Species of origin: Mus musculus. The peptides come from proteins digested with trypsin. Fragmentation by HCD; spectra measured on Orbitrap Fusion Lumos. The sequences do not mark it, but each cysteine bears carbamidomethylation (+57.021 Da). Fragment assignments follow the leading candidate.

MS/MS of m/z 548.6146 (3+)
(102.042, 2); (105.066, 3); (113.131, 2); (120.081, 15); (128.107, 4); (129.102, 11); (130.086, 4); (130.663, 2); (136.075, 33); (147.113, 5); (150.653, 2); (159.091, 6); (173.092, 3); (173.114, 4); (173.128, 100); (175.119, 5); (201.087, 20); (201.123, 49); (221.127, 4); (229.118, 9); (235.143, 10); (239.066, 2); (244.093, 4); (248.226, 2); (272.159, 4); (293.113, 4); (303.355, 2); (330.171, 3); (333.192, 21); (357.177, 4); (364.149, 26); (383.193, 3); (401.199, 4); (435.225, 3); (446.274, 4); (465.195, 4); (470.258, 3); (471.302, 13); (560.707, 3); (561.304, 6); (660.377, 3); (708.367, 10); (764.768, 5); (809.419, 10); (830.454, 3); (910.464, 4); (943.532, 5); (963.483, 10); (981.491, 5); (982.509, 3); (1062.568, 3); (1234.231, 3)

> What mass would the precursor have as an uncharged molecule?
By the relation M = (m/z − 1.00728) × 3, M is 1642.822 Da.

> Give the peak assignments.
y1 +K: 147.113
y2 +W: 333.192
y3 +I: 446.274
y4 +D: 561.304
y5 +F: 708.367
y6 +T: 809.419
y7 +T: 910.464
y8 +A: 981.491
b2 +SI: 201.123
b3 +A: 272.159
b4 +E: 401.199
y1-H2O: 129.102
y1-NH3: 130.086
y8-H2O: 963.483
y9-H2O: 1062.568
b4-H2O: 383.193
a2: 173.128
internal AT: 173.092
internal AE: 201.087
internal DI: 229.118
internal EY: 293.113
internal AEY: 364.149
internal YVAT: 435.225
internal TTFD: 465.195
imm F: 120.081
imm Y: 136.075
imm W: 159.091

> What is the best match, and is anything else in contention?
SIAEYVATTFDIWK
Match confidence: 99%

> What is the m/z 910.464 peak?
m/z 910.464 is identified as y7, representing the last 7 residues (TTFDIWK), charge 1+.

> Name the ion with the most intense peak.
m/z 173.128 represents a2, namely the first 2 residues (SI), charge 1+, minus CO.

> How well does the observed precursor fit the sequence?
Computed m/z 548.6154, giving -1.4 ppm error.

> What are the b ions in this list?
b2, b3 and b4.